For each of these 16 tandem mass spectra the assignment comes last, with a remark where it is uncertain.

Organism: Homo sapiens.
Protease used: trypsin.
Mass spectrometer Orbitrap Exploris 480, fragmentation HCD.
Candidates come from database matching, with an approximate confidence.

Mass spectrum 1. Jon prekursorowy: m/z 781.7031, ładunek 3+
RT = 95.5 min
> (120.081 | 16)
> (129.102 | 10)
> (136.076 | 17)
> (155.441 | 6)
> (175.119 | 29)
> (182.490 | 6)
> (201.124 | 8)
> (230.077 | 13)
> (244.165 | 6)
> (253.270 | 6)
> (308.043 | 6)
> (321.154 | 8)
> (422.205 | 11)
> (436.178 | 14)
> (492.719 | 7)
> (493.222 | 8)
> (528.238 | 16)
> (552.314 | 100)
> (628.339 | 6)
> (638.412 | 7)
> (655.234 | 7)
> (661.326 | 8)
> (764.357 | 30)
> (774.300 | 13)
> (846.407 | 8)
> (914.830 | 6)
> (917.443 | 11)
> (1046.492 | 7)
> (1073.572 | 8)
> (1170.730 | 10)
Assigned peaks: 175.12 is y(1) +R | 661.33 is y(6) | 846.41 is y(8) +AN | 917.44 is y(9) +A | 1046.49 is y(10) +E | 774.30 is b(7)
Interpretation: M(ox)EAEPAEPLAAAVEAANGAEQTR selected as M+1 [0.90]
Share of listed intensity explained: 19%
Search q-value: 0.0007
From protein: Smoothelin (SMTN, P53814)

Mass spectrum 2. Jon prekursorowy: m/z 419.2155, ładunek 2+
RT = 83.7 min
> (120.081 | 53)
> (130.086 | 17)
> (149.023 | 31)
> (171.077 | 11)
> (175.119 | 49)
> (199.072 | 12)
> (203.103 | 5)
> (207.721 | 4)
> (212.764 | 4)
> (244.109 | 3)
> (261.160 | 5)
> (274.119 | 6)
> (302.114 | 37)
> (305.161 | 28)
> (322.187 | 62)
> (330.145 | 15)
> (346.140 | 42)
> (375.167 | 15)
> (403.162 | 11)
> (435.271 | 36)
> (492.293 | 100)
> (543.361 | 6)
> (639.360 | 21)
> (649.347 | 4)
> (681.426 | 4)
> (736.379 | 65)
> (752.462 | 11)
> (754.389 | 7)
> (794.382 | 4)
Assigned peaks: 175.12 is y(1) +R | 322.19 is y(2) +F | 435.27 is y(3) +I | 492.29 is y(4) +G | 639.36 is y(5) +F | 736.38 is y(6) +D(-h2o) | 199.07 is b(2) +TD(-h2o) | 346.14 is b(3) +F | 403.16 is b(4) +G | 305.16 is y(2)-17 | 171.08 is a(2) | 375.17 is a(4) | 261.16 is internal-IF | 302.11 is internal-D(-h2o)FG | 120.08 is imm(F)
Interpretation: TD(-h2o)FGIFR [0.70] / T(-h2o)DFGIFR [0.20]
These differ only in where the modification sits.
From protein: Methylcrotonoyl-CoA carboxylase beta chain, mitochondrial (MCCC2, Q9HCC0)

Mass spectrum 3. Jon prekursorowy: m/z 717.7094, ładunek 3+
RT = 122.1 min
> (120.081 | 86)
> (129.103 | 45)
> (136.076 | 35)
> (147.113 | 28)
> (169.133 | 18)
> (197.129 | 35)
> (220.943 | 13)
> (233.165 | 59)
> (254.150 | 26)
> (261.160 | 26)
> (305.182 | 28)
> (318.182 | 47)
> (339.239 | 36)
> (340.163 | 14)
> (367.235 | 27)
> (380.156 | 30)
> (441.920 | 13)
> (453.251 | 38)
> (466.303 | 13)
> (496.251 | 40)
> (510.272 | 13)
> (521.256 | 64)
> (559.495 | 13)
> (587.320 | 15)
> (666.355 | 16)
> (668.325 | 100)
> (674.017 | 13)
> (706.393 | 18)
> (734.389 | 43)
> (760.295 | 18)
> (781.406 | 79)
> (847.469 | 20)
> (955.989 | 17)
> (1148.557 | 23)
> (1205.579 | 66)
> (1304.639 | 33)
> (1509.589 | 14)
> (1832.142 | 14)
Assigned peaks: 147.11 is y(1) +K | 305.18 is y(3) +SA | 521.26 is y(5) +SE | 668.33 is y(6) +F | 781.41 is y(7) +L | 1148.56 is y(11) | 1205.58 is y(12) +G | 1304.64 is y(13) +V | 261.16 is b(2) +IF | 318.18 is b(3) +G | 734.39 is b(7) | 847.47 is b(8) +I | 129.10 is y(1)-18 | 233.17 is a(2) | 706.39 is a(7) | 169.13 is internal-PV-28 | 197.13 is internal-PV | 254.15 is internal-PVG | 367.24 is internal-PVGI | 466.30 is internal-PVGIV | 120.08 is imm(F) | 136.08 is imm(Y)
Interpretation: IFGYPVGIVGN(-nh3)NGVLFSESAK [0.35] / IFGYPVGIVGNN(-nh3)GVLFSESAK [0.35]
These differ only in where the modification sits.

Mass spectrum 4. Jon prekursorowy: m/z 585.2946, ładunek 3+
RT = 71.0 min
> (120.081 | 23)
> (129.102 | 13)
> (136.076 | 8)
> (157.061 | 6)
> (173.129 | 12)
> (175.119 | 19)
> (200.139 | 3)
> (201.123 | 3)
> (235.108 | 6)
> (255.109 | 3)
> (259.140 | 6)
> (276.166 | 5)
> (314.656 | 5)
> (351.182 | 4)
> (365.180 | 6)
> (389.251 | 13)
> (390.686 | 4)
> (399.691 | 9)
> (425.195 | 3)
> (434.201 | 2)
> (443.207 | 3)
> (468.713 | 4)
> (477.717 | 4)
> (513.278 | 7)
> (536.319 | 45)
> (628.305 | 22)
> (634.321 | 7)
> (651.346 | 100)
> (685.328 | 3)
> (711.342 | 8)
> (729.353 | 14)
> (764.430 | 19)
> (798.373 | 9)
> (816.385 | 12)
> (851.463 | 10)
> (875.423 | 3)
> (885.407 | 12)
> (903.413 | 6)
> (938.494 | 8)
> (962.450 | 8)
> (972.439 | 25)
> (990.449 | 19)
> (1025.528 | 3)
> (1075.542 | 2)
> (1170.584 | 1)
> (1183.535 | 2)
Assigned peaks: 175.12 is y(1) +R | 276.17 is y(2) +T | 389.25 is y(3) +L | 536.32 is y(4) +F | 651.35 is y(5) +N(deam) | 764.43 is y(6) +I | 851.46 is y(7) +S | 938.49 is y(8) +S | 1025.53 is y(9) +S | 513.28 is b(4) | 628.31 is b(5) +D | 314.66 is b(5)^2+ | 729.35 is b(6) +T | 365.18 is b(6)^2+ | 816.39 is b(7) +S | 903.41 is b(8) +S | 990.45 is b(9) +S | 259.14 is y(2)-17 | 634.32 is y(5)-17 | 711.34 is b(6)-18 | 798.37 is b(7)-18 | 399.69 is b(7)-18^2+ | 885.41 is b(8)-18 | 443.21 is b(8)-18^2+ | 972.44 is b(9)-18 | 875.42 is a(8) | 962.45 is a(9) | 173.13 is internal-SI-28 | 201.12 is internal-SI | 120.08 is imm(F)
Interpretation: IRQDDTSSSIN(deam)FLTR [0.98]
Share of listed intensity explained: 87%
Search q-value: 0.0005
From protein: DNA polymerase beta (POLB, P06746)

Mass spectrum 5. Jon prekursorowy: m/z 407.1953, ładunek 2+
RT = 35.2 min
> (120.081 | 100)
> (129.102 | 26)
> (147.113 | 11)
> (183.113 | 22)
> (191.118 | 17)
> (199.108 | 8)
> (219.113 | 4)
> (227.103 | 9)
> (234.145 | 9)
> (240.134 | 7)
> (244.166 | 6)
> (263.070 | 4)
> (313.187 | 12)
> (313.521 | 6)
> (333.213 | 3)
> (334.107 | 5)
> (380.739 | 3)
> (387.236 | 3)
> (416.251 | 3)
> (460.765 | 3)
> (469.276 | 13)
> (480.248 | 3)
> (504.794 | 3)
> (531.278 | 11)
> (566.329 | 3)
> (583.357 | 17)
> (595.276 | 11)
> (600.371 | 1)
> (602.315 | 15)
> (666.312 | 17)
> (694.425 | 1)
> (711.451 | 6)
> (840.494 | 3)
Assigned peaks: 147.11 is y(1) +K | 234.15 is y(2) +S | 333.21 is y(3) +V | 480.25 is y(4) +M(ox) | 595.28 is y(5) +D | 666.31 is y(6) +A | 219.11 is b(2) +FA | 129.10 is y(1)-18 | 416.25 is y(4)-64 | 531.28 is y(5)-64 | 602.32 is y(6)-64 | 191.12 is a(2) | 263.07 is internal-DM(ox) | 334.11 is internal-ADM(ox) | 120.08 is imm(F)
Interpretation: FADM(ox)VSK [0.99]
Share of listed intensity explained: 65%
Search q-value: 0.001
From protein: Poly [ADP-ribose] polymerase 1 (PARP1, P09874)

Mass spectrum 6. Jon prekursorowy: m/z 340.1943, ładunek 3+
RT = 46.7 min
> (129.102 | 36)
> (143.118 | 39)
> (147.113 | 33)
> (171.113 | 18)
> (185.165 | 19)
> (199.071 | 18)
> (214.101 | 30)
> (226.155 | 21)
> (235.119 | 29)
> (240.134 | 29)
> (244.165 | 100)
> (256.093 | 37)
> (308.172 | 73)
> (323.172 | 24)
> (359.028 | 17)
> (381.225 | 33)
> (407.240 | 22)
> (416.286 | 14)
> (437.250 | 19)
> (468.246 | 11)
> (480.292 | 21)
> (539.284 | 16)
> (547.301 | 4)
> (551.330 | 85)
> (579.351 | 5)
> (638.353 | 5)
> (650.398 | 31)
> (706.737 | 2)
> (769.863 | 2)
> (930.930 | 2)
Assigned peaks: 147.11 is y(1) +K | 244.17 is y(2) +P | 381.23 is y(3) +H | 480.29 is y(4) +V | 551.33 is y(5) +A | 650.40 is y(6) +V | 199.07 is b(2) +T(-h2o)D | 256.09 is b(3) +G | 468.25 is b(5) +LV | 539.28 is b(6) +A | 638.35 is b(7) +V | 129.10 is y(1)-18 | 226.16 is y(2)-18 | 143.12 is internal-GL-28 | 171.11 is internal-GL | 235.12 is internal-HP | 308.17 is internal-AVH | 407.24 is internal-VAVH
Interpretation: T(-h2o)DGLVAVHPK [0.45] / TD(-h2o)GLVAVHPK [0.40]
These differ only in where the modification sits.
From protein: ATP-dependent DNA/RNA helicase DHX36 (DHX36, Q9H2U1)

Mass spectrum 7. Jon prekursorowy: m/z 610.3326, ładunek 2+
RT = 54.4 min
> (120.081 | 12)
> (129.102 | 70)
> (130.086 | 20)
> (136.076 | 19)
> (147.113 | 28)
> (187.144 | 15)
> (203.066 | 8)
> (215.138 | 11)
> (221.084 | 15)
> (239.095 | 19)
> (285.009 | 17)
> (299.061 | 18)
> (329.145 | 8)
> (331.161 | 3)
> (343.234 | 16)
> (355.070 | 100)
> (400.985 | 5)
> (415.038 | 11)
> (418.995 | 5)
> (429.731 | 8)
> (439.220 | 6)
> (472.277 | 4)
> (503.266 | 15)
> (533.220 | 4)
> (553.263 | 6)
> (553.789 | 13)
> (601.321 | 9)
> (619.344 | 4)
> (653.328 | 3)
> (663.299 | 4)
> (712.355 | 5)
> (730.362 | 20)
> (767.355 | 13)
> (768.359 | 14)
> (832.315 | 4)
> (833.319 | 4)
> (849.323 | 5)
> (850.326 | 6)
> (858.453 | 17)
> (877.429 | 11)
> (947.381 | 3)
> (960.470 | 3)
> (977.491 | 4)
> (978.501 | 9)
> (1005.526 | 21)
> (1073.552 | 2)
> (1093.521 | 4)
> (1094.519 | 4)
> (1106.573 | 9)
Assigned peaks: 147.11 is y(1) +K | 343.23 is y(3) +PV | 472.28 is y(4) +E | 601.32 is y(5) +E | 730.36 is y(6) +E | 858.45 is y(7) +K | 429.73 is y(7)^2+ | 1005.53 is y(8) +F | 503.27 is y(8)^2+ | 1106.57 is y(9) +T | 553.79 is y(9)^2+ | 215.14 is b(2) +IT | 619.34 is b(5) +FKE | 877.43 is b(7) +EE | 439.22 is b(7)^2+ | 1073.55 is b(9) +PV | 129.10 is y(1)-18 | 130.09 is y(1)-17 | 712.36 is y(6)-18 | 187.14 is a(2) | 120.08 is imm(F)
Interpretation: ITFKEEEPVK [0.99]
Share of listed intensity explained: 50%
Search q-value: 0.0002

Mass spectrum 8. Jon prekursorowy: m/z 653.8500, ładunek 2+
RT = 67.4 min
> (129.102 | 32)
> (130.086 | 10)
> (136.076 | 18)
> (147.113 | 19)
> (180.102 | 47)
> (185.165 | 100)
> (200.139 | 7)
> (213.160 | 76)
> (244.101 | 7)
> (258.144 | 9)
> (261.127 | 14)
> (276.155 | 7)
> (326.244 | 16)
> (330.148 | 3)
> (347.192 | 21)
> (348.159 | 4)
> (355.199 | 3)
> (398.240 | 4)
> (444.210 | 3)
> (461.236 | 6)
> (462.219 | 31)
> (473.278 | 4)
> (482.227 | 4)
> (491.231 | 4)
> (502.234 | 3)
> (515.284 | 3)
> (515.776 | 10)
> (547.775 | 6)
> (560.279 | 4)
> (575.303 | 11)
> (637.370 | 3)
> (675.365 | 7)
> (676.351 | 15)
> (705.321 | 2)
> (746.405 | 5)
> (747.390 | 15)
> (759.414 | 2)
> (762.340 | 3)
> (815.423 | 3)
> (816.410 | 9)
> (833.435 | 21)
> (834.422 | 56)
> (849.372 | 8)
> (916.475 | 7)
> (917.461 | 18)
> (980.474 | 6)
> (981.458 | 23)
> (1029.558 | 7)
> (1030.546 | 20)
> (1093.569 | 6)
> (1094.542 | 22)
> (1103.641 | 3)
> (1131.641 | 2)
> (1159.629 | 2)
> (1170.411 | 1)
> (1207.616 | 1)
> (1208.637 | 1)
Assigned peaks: 147.11 is y(1) +K | 276.16 is y(2) +E | 347.19 is y(3) +A | 462.22 is y(4) +N(deam) | 575.30 is y(5) +L | 676.35 is y(6) +T | 747.39 is y(7) +A | 834.42 is y(8) +S | 981.46 is y(9) +M(ox) | 491.23 is y(9)^2+ | 1094.54 is y(10) +L | 547.78 is y(10)^2+ | 1207.62 is y(11) +I | 213.16 is b(2) +VI | 326.24 is b(3) +L | 473.28 is b(4) +M(ox) | 129.10 is y(1)-18 | 130.09 is y(1)-17 | 258.14 is y(2)-18 | 444.21 is y(4)-18 | 816.41 is y(8)-18 | 917.46 is y(9)-64 | 482.23 is y(9)-18^2+ | 1030.55 is y(10)-64 | 515.78 is y(10)-64^2+ | 185.17 is a(2) | 261.13 is internal-LM(ox) | 330.15 is internal-LM(ox)S-18 | 348.16 is internal-LM(ox)S
Interpretation: VILM(ox)SATLN(deam)AEK [0.95]
Share of listed intensity explained: 75%
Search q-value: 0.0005
From protein: ATP-dependent DNA/RNA helicase DHX36 (DHX36, Q9H2U1)

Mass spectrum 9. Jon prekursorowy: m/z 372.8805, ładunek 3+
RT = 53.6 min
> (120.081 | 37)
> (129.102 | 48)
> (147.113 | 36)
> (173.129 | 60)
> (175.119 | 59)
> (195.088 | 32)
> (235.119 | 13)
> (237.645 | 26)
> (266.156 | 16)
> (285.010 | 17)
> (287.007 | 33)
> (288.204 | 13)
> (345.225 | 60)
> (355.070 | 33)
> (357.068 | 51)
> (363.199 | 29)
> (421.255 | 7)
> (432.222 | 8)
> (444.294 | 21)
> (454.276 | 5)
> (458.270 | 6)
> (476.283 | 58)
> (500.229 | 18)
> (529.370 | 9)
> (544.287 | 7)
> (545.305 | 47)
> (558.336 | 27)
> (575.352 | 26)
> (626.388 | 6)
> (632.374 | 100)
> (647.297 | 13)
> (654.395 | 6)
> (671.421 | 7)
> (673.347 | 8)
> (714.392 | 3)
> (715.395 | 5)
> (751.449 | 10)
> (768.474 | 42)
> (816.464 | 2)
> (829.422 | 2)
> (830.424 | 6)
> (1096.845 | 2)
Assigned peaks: 175.12 is y(1) +R | 288.20 is y(2) +I | 345.23 is y(3) +G | 444.29 is y(4) +V | 558.34 is y(5) +N | 671.42 is y(6) +L | 768.47 is y(7) +P | 673.35 is b(7) | 654.40 is y(6)-17 | 751.45 is y(7)-17
Interpretation: GPGHPLNVGIR [0.99]
Share of listed intensity explained: 25%
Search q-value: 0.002
From protein: Ribonuclease H1 (RNASEH1, O60930)

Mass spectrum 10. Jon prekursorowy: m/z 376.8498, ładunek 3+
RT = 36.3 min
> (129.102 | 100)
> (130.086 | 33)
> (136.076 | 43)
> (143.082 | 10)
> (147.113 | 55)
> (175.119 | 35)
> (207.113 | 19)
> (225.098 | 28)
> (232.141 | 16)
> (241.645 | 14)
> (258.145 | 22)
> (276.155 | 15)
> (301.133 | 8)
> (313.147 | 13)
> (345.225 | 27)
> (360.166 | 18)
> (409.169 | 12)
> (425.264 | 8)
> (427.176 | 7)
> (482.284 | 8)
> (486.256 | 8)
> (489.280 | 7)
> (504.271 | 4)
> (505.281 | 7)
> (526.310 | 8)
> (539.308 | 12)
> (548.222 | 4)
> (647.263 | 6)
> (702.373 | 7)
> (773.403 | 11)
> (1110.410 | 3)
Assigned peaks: 175.12 is y(1) +R | 232.14 is y(2) +G | 345.23 is y(3) +I | 482.28 is y(4) +H | 241.65 is y(4)^2+ | 539.31 is y(5) +G | 702.37 is y(6) +Y | 773.40 is y(7) +A | 225.10 is b(2) +HS | 427.18 is b(4) +MA | 647.26 is b(6) +YG | 409.17 is b(4)-18 | 136.08 is imm(Y)
Interpretation: HSMAYGHIGR [0.99]
Share of listed intensity explained: 40%
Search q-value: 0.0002
From protein: F-box DNA helicase 1 (FBH1, Q8NFZ0)

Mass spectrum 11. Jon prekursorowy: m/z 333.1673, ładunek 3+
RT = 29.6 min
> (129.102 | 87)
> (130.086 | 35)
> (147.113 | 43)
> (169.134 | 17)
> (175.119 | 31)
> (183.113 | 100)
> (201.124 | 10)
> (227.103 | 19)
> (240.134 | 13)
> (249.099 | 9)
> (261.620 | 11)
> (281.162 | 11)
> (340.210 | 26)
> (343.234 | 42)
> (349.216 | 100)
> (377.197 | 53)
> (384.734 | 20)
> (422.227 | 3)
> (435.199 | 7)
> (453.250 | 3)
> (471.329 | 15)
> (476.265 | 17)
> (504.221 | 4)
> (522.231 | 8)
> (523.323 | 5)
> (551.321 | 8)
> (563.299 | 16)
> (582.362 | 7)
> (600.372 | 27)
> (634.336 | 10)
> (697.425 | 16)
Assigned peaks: 175.12 is y(1) +R | 377.20 is y(3) +AM | 476.27 is y(4) +V | 563.30 is y(5) +S | 634.34 is y(6) +A | 227.10 is b(2) +PE | 435.20 is b(4) +HA | 522.23 is b(5) +S | 261.62 is b(5)^2+ | 504.22 is b(5)-18
Interpretation: PEHASVAMR [0.99]
Share of listed intensity explained: 23%
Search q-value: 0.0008
From protein: RNA-binding protein 3 (RBM3, P98179)

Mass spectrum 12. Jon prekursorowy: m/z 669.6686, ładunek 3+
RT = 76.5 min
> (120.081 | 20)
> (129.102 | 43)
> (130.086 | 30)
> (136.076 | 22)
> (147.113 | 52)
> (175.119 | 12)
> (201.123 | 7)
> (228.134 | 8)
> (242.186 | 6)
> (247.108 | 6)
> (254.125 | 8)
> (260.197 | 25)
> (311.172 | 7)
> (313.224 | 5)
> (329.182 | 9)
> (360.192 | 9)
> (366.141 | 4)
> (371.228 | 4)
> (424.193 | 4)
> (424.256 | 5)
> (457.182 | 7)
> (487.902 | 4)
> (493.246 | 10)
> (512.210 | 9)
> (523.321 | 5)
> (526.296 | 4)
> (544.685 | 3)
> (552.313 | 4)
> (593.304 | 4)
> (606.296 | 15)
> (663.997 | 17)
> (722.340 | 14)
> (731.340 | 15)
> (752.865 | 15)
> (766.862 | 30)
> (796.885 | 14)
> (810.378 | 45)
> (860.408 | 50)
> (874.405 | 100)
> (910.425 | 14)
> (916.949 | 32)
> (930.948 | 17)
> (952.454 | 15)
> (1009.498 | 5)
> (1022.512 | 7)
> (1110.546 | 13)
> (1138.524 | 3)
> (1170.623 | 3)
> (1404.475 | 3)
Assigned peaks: 147.11 is y(1) +K | 260.20 is y(2) +L | 1022.51 is y(9) | 254.13 is b(2) +N(-nh3)R | 512.21 is b(4) +EE | 493.25 is b(8)^2+ | 606.30 is b(10)^2+ +PE | 731.34 is b(12)^2+ +YS | 766.86 is b(13)^2+ +A | 810.38 is b(14)^2+ +S | 874.41 is b(15)^2+ +Q | 930.95 is b(16)^2+ +L | 129.10 is y(1)-18 | 130.09 is y(1)-17 | 242.19 is y(2)-18 | 371.23 is y(3)-17 | 366.14 is b(3)-17 | 722.34 is b(12)-18^2+ | 664.00 is prec-17^3+ | 311.17 is internal-SQL-18 | 329.18 is internal-SQL | 120.08 is imm(F) | 136.08 is imm(Y)
Interpretation: N(-nh3)REELGFRPEYSASQLK [0.70]

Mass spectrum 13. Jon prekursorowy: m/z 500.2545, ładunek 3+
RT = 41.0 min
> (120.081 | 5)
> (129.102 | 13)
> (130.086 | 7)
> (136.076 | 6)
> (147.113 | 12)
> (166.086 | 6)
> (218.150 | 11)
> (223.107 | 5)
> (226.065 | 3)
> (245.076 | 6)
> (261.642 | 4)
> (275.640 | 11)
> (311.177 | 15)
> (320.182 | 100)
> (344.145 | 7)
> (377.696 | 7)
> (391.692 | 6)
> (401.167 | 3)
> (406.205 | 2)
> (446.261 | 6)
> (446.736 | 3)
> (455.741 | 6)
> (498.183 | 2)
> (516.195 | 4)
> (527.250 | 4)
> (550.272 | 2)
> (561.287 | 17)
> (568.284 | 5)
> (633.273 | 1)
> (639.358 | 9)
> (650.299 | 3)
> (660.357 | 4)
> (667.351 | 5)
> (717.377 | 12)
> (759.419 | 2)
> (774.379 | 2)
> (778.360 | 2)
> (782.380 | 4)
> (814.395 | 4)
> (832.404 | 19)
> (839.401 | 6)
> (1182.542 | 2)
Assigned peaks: 147.11 is y(1) +K | 218.15 is y(2) +A | 446.26 is y(4) +EV | 561.29 is y(5) +D | 660.36 is y(6) +V | 717.38 is y(7) +G | 832.40 is y(8) +D | 568.28 is b(5) | 667.35 is b(6) +V | 782.38 is b(7) +D | 391.69 is b(7)^2+ | 839.40 is b(8) +G | 527.25 is b(10)^2+ +VD | 1182.54 is b(11) +E | 129.10 is y(1)-18 | 130.09 is y(1)-17 | 814.40 is y(8)-18 | 550.27 is b(5)-18 | 275.64 is b(5)-18^2+ | 639.36 is a(6) | 344.15 is internal-EVD | 401.17 is internal-EVDG
Interpretation: RKGD(-h2o)EVDGVDEVAK [0.50] / RKGDE(-h2o)VDGVDEVAK [0.30]
These differ only in where the modification sits.
From protein: Poly [ADP-ribose] polymerase 1 (PARP1, P09874)

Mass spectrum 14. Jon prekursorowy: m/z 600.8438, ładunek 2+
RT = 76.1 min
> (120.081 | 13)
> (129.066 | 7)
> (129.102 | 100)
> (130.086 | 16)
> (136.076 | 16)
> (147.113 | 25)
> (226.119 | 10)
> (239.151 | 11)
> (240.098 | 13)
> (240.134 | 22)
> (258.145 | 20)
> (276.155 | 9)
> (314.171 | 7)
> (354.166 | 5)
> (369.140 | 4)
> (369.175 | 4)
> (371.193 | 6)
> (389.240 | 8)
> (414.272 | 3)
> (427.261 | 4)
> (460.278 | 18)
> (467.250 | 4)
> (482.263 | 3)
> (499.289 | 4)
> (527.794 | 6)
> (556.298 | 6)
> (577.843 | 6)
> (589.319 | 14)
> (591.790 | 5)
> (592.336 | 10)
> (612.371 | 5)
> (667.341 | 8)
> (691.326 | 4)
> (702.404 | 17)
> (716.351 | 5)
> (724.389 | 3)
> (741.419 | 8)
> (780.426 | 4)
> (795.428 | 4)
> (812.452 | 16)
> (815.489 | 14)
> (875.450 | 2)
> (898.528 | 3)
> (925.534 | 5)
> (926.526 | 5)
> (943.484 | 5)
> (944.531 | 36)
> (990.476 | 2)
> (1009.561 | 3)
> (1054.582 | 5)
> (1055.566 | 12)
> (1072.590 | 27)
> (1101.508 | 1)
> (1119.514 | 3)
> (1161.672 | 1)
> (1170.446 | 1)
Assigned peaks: 147.11 is y(1) +K | 276.16 is y(2) +T(fo) | 389.24 is y(3) +L | 460.28 is y(4) +A | 589.32 is y(5) +E | 702.40 is y(6) +L | 815.49 is y(7) +L | 944.53 is y(8) +E | 1072.59 is y(9) +Q | 499.29 is b(4) | 612.37 is b(5) +L | 741.42 is b(6) +E | 812.45 is b(7) +A | 925.53 is b(8) +L | 1054.58 is b(9) +T(fo) | 527.79 is b(9)^2+ | 129.10 is y(1)-18 | 130.09 is y(1)-17 | 258.15 is y(2)-18 | 926.53 is y(8)-18 | 1055.57 is y(9)-17 | 239.15 is b(2)-18 | 240.13 is b(2)-17 | 369.18 is b(3)-17 | 482.26 is b(4)-17 | 724.39 is b(6)-17 | 795.43 is b(7)-17 | 592.34 is prec-17^2+ | 314.17 is internal-LEA | 371.19 is internal-QEL
Interpretation: KQELLEALT(fo)K [0.90]
Share of listed intensity explained: 76%
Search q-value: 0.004
From protein: X-ray repair cross-complementing protein 6 (XRCC6, P12956)

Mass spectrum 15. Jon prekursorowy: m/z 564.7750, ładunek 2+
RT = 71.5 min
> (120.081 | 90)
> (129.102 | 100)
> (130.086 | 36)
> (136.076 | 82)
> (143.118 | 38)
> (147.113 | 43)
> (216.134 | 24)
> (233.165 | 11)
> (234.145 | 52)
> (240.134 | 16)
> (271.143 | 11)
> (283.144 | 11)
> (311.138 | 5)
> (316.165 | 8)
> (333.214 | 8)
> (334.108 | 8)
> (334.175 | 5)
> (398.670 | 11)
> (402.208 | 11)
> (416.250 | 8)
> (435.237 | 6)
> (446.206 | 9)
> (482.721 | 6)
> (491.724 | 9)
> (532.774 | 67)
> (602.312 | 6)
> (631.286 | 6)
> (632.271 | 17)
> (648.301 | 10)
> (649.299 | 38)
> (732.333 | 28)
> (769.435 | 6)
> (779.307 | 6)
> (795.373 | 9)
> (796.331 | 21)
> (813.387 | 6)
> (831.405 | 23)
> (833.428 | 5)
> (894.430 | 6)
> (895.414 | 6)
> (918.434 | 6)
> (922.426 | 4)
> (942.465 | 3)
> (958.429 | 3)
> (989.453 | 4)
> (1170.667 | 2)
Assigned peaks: 147.11 is y(1) +K | 234.15 is y(2) +S | 333.21 is y(3) +V | 648.30 is y(6) +AD(-h2o)M(ox) | 795.37 is y(7) +F | 958.43 is y(8) +Y | 334.18 is b(3) +GIY | 649.30 is b(6) +FAD(-h2o) | 796.33 is b(7) +M(ox) | 895.41 is b(8) +V | 129.10 is y(1)-18 | 130.09 is y(1)-17 | 216.13 is y(2)-18 | 416.25 is y(4)-64 | 894.43 is y(8)-64 | 316.17 is b(3)-18 | 631.29 is b(6)-18 | 732.33 is b(7)-64 | 831.41 is b(8)-64 | 918.43 is b(9)-64 | 143.12 is a(2) | 532.77 is prec-64^2+ | 283.14 is internal-YF-28 | 311.14 is internal-YF | 120.08 is imm(F) | 136.08 is imm(Y)
Interpretation: GIYFAD(-h2o)M(ox)VSK [0.85]
Share of listed intensity explained: 82%
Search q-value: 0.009
From protein: Poly [ADP-ribose] polymerase 1 (PARP1, P09874)

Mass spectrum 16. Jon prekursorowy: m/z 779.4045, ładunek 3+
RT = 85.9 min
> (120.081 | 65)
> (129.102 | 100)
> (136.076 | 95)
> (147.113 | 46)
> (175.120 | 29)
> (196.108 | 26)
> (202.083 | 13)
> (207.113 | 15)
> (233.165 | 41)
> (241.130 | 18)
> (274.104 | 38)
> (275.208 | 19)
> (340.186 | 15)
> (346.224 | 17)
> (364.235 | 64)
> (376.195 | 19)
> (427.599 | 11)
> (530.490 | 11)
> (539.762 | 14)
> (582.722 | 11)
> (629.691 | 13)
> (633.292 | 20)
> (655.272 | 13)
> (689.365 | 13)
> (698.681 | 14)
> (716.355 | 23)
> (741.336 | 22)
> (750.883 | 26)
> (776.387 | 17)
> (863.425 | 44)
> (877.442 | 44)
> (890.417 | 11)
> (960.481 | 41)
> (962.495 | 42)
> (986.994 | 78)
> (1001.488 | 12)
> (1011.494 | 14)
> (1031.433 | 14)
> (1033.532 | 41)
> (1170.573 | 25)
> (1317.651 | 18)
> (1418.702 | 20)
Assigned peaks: 175.12 is y(1) +R | 376.20 is y(3) +NS | 689.37 is y(6) +VVN(deam) | 776.39 is y(7) +S | 863.43 is y(8) +S | 962.50 is y(9) +V | 1033.53 is y(10) +A | 1317.65 is y(12) +FH | 1418.70 is y(13) +T | 986.99 is y(18)^2+ | 364.24 is b(3) +LIH | 346.22 is b(3)-18 | 120.08 is imm(F)
Interpretation: LIHPTENITFHAVSSVVN(deam)NSR [0.95]
Share of listed intensity explained: 38%
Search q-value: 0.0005
From protein: Abasic site processing protein HMCES (HMCES, Q96FZ2)